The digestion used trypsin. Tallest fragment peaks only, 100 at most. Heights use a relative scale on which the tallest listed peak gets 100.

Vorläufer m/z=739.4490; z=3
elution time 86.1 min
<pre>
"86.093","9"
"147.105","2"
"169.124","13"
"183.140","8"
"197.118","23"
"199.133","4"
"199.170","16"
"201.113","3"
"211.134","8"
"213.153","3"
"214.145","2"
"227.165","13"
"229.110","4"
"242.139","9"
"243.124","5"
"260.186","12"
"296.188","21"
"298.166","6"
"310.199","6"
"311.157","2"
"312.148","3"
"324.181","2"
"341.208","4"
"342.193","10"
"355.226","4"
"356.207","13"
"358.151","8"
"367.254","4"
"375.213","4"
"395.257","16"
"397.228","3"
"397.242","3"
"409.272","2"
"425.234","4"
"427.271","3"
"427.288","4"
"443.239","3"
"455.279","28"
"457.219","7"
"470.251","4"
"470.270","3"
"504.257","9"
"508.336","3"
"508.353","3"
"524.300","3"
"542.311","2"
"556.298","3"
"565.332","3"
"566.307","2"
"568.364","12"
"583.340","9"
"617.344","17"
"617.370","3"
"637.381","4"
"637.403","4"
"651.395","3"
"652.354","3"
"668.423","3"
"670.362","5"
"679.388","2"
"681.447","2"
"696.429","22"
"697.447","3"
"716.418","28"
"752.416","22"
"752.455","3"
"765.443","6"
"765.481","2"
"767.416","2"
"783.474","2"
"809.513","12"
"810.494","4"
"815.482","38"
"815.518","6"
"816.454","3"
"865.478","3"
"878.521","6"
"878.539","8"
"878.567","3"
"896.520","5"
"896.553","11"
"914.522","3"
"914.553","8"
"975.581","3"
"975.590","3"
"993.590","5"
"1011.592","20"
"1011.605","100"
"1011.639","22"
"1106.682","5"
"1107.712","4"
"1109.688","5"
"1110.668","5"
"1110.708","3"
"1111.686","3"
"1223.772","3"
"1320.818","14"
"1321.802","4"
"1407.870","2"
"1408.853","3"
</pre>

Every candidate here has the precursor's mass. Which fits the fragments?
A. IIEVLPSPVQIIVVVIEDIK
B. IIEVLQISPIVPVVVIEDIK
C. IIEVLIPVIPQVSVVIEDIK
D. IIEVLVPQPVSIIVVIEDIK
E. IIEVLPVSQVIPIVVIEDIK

Option: B; peptide: IIEVLQISPIVPVVVIEDIK.

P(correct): 0.99
Ion assignments: 504.26 is y4+ | 617.34 is y5+ | 716.42 is y6+ | 815.48 is y7+ | 914.55 is y8+ | 1011.61 is y9+ | 1110.67 is y10+ | 1223.77 is y11+ | 1320.82 is y12+ | 1407.87 is y13+ | 455.28 is b4+ | 568.36 is b5+ | 696.43 is b6+ | 809.51 is b7+ | 896.55 is b8+ | 993.59 is b9+ | 1106.68 is b10+ | 752.46 is y14-NH3++ | 878.54 is b8-H2O+ | 975.59 is b9-H2O+ | 427.29 is a4+ | 397.24 is int(SPIV)